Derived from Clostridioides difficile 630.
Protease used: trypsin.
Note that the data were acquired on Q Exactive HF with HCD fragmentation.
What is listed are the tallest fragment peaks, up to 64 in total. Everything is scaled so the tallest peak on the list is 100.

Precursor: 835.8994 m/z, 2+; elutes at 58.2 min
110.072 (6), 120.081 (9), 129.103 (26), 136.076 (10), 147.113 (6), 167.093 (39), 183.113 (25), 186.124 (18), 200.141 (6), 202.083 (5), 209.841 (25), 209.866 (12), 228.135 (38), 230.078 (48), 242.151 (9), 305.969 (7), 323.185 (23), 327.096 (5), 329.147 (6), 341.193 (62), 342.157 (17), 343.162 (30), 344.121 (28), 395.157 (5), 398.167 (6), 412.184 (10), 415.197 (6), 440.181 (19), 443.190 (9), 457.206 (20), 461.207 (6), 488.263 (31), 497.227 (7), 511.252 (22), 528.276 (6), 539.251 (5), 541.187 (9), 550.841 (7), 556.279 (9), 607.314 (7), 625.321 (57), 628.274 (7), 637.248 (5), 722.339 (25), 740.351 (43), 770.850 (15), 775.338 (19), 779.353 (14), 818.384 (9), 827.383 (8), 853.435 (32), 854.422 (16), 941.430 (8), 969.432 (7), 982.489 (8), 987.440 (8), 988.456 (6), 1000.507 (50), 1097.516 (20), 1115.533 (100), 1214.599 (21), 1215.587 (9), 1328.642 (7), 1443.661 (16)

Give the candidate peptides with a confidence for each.
INDNVDFLDHFH[Carbamidomethyl]K
How sure: probable

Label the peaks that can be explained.
110.072 -> Imm-H, 120.081 -> Imm-F, 129.103 -> y1-18, 147.113 -> y1, 200.141 -> a2, 202.083 -> int. ND-28, 228.135 -> b2, 230.078 -> int. ND, 323.185 -> y2-18, 329.147 -> int. DNV, 341.193 -> y2, 342.157 -> int. FH[Carbamidomethyl], 343.162 -> b3, 344.121 -> int. NDN, 440.181 -> b4-17, 443.190 -> int. NDNV, 457.206 -> b4, 488.263 -> y3, 528.276 -> a5, 539.251 -> b5-17, 556.279 -> b5, 607.314 -> y4-18, 625.321 -> y4, 722.339 -> y11^2+, 740.351 -> y5, 770.850 -> y12-17^2+, 779.353 -> y12^2+, 827.383 -> p-17^2+, 853.435 -> y6, 982.489 -> y7-18, 1000.507 -> y7, 1097.516 -> y8-18, 1115.533 -> y8, 1214.599 -> y9, 1328.642 -> y10, 1443.661 -> y11

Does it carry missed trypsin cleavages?
No missed cleavages.